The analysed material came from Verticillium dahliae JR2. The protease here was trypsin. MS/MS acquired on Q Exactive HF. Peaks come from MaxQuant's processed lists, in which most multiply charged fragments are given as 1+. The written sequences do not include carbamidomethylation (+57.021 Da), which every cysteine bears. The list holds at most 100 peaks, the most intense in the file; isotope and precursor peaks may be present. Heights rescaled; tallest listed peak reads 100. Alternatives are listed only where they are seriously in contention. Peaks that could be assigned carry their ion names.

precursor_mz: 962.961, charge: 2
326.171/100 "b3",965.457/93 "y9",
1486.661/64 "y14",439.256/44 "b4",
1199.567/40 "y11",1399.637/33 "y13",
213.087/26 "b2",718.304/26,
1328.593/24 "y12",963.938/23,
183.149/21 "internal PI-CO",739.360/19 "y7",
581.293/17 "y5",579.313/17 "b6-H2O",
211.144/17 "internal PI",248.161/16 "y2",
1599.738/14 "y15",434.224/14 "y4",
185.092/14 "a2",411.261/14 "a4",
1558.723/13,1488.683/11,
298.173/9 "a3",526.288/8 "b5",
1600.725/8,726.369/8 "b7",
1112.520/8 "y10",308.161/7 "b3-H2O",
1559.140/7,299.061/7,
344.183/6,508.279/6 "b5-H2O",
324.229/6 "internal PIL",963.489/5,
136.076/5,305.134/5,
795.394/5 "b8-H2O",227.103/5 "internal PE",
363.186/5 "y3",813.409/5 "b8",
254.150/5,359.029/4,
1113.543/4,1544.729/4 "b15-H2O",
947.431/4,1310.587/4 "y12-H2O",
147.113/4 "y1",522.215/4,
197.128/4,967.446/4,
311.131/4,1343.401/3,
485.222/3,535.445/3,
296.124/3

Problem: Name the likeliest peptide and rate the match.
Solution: DPILSAESFPESAFADTK (99%)

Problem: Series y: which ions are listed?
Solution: y1, y2, y3, y4, y5, y7, y9, y10, y11, y12, y13, y14 and y15.